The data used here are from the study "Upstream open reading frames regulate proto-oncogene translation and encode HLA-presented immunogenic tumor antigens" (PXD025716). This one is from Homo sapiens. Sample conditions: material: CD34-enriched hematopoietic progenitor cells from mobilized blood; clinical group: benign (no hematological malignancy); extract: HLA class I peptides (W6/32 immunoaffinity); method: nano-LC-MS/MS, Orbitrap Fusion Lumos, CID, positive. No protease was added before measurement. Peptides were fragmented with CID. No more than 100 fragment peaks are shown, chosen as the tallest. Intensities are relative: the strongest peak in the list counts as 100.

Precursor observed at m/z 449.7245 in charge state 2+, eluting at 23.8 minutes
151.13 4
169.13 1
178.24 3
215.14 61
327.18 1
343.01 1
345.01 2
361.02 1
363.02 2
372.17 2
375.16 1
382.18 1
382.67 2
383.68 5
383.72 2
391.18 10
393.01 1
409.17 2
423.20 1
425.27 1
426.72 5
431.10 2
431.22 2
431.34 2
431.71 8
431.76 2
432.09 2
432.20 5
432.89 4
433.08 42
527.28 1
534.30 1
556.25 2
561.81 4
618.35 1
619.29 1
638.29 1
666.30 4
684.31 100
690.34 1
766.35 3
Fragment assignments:
215.14 → y2
372.17 → b3
382.18 → b7-H2O++
382.67 → b7-NH3++
391.18 → b7++
527.28 → y5
556.25 → b5
666.30 → b6-H2O
684.31 → b6
690.34 → y6
Top hit: AHYPSQPV, probability 99%
Modifications: none; Formula: C41H59N11O12; Backbone bonds with an ion: 5 of 7; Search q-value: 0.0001; From protein: Ataxin-2-like protein (ATXN2L, Q8WWM7); Protein positions: 806-813; Observed mass: 897.434 Da